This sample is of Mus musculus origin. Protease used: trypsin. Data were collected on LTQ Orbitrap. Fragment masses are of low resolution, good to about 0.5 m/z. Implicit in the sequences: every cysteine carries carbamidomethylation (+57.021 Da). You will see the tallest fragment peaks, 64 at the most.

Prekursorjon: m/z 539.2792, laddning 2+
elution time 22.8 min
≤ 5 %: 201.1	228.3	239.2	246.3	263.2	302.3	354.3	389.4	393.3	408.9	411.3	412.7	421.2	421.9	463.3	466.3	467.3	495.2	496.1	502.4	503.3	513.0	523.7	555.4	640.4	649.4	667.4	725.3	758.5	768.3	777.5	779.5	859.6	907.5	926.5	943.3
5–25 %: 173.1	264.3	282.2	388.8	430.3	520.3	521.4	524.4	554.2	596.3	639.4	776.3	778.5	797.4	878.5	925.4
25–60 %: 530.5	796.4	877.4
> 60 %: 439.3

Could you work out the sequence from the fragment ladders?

A neutral mass of 1076.544 Da follows from the precursor at m/z 539.2792 with charge 2+.

Take water plus a proton (19.018) as the start and read the y series from the C-terminus:
y 282.2: +263.2 = an unassigned stretch
y 524.4: +242.2 = a gap that fits E + L/I, or K/Q + N (order open)
y 639.4: +115.0 = D
y 776.3: +136.9 = H
y 877.4: +101.1 = T
Intact peptide (MH+) less the final y ion: 200.2 = a gap that fits A + E, or L/I + S, or T + V (order open)

The b ladder begins at 1.007 (a proton) and is read from the N-terminus:
b2 201.1: +200.1 = a gap that fits A + E, or L/I + S, or T + V (order open)
b3 302.3: +101.2 = T
b5 554.2: +251.9 = a gap that fits D + H (order open)
b6 667.4: +113.2 = L/I
b7 796.4: +129.0 = E
b8 925.4: +129.0 = E
From the final b ion to the whole peptide (MH+ minus water): 134.1 = an unassigned stretch

Together the steps give (200.1 Da)THDLEE(134.1 Da), with each open stretch written as its mass. Leu and Ile weigh the same, so both are written L.

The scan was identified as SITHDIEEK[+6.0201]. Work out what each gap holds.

200.1: SI, 200.116 by calculation
134.1: K[+6.0201], 134.115 by calculation
Total: 1076.545 Da calculated, 1076.544 Da from the precursor.

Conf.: very strong
Annotation: a(2) = 173.1 | b(2) = 201.1 | y(2) = 282.2 | b(3) = 302.3 | y(6)++ = 388.8 | y(3)-H2O = 393.3 | b(4)-H2O = 421.2 | y(7)++ or b(4) = 439.3 | y(4) = 524.4 | p-H2O++ = 530.5 | b(5) = 554.2 | b(5) isotope = 555.4 | y(5) = 639.4 | y(5) isotope = 640.4 | b(6) = 667.4 | y(6) = 776.3 | y(6) isotope = 777.5 | b(7)-H2O = 778.5 | b(7)-H2O isotope = 779.5 | b(7) = 796.4 | b(7) isotope = 797.4 | y(7) = 877.4 | y(7) isotope = 878.5 | b(8)-H2O = 907.5 | b(8) = 925.4 | b(8) isotope = 926.5